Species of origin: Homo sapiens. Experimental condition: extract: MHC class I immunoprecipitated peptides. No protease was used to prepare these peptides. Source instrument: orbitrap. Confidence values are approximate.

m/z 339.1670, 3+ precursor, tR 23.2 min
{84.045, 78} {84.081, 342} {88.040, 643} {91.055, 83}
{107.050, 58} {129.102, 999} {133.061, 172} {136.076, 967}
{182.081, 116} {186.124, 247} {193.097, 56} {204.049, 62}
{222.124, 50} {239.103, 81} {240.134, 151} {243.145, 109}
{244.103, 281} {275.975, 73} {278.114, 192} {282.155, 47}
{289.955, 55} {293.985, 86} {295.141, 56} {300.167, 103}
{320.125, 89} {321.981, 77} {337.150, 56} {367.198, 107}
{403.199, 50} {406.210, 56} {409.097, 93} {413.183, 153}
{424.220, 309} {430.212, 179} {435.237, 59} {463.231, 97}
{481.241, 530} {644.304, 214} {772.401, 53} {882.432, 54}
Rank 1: DQKYGGKGY [almost certain]
Mods: none; Monoisotopic mass: 1014.4771 Da; Precursor mass error: +2.1 ppm; Matched intensity: 57%; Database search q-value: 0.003; Protein's organism: Homo sapiens; Stretches of unproven order: D1-Q2
Identified fragments: 136.076 = Imm-Y | 88.040 = a1 | 481.241 = y5 | 84.081 = Imm-K-NH3 | 424.220 = y4 | 186.124 = GK internal | 644.304 = y6 | 278.114 = YGG internal | 182.081 = y1 | 243.145 = GGK internal | 367.198 = y3 | 300.167 = GGKG internal | 239.103 = y2 | 84.045 = Imm-Q-NH3 | 406.210 = y4-H2O | 772.401 = y7